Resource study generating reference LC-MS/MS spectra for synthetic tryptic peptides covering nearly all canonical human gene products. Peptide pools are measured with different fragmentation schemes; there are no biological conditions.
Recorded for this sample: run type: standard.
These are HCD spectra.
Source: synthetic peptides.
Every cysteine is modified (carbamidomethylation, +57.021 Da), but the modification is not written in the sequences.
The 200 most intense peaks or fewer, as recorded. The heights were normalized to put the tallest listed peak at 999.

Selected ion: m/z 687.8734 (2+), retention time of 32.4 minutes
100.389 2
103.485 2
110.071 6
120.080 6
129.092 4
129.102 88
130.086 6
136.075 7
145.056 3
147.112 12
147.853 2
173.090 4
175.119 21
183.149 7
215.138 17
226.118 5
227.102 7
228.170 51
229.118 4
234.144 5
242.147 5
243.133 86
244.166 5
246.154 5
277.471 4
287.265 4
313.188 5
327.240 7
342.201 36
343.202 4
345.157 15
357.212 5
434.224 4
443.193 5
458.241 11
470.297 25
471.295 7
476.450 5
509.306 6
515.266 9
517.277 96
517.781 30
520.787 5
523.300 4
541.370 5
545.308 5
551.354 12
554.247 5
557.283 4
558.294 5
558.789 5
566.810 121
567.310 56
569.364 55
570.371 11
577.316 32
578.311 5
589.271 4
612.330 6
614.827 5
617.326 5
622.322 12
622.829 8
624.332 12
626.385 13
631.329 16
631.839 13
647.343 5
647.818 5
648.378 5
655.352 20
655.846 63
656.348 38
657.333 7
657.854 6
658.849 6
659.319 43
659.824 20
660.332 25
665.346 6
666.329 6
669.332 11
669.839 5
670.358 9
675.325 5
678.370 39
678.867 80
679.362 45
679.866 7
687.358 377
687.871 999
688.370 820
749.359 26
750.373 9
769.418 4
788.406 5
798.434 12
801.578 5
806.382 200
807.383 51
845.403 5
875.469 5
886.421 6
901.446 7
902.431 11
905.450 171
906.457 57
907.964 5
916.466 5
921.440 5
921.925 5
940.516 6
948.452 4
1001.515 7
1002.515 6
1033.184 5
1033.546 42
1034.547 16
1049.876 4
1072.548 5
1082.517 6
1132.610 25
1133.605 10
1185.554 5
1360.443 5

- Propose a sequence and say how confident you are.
  - LEVKVGGDSMLAR - very strong, 99%

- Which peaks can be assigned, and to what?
  * 175.119 = y(1)
* 246.154 = y(2)
* 577.316 = y(5)
* 749.359 = y(7)
* 806.382 = y(8)
* 905.450 = y(9)
* 1033.546 = y(10)
* 517.277 = y(10)++
* 1132.610 = y(11)
* 566.810 = y(11)++
* 631.329 = y(12)++
* 243.133 = b(2)
* 342.201 = b(3)
* 470.297 = b(4)
* 569.364 = b(5)
* 626.385 = b(6)
* 798.434 = b(8)
* 558.294 = y(11)-NH3++
* 622.322 = y(12)-H2O++
* 551.354 = b(5)-H2O
* 215.138 = a(2)
* 541.370 = a(5)
* 678.867 = parent-H2O++
* 687.871 = parent++
* 228.170 = VK internal
* 229.118 = EV internal
* 327.240 = VKV internal
* 357.212 = EVK internal
* 343.202 = b(3) M+1
* 517.781 = y(10)++ M+1
* 567.310 = y(11)++ M+1
* 570.371 = b(5) M+1
* 622.829 = y(12)-H2O++ M+1
* 679.362 = parent-H2O++ M+1
* 679.866 = parent-H2O++ M+2
* 688.370 = parent++ M+1
* 807.383 = y(8) M+1
* 906.457 = y(9) M+1
* 1034.547 = y(10) M+1
* 1133.605 = y(11) M+1